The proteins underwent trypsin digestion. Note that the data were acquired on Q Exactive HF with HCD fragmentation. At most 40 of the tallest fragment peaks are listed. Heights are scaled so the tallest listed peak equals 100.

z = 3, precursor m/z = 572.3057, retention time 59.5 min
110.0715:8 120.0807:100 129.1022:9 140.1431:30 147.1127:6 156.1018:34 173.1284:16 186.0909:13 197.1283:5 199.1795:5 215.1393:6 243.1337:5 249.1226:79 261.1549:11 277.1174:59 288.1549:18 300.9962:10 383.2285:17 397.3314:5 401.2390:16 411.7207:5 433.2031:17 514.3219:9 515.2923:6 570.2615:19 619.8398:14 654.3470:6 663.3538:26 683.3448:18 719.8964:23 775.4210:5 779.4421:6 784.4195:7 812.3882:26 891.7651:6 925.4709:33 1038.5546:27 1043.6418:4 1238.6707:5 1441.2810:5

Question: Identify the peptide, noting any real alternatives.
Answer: FELSK(+72.02)LLELHGDGGK
Probability: 90%

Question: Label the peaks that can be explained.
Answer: 147.11 = y1, 261.15 = y3, 433.20 = y5, 570.26 = y6, 683.34 = y7, 812.39 = y8, 925.47 = y9, 1038.55 = y10, 1238.67 = y11, 619.84 = y11^2, 663.35 = y12^2, 719.90 = y13^2, 784.42 = y14^2, 277.12 = b2, 129.10 = y1-H2O, 654.35 = y12-H2O^2, 249.12 = a2, 215.14 = int EL-CO, 243.13 = int EL, 288.15 = int SK(+72.02), 383.23 = int LSK(+72.02)-H2O, 401.24 = int LSK(+72.02), 514.32 = int LSK(+72.02)L, 110.07 = imm(H), 120.08 = imm(F)

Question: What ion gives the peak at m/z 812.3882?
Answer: The signal at m/z 812.3882 is annotated y8: the last 8 residues (ELHGDGGK), charge 1+.

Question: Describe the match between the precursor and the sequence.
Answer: By calculation the m/z is 572.3052, which means an error of +0.9 ppm.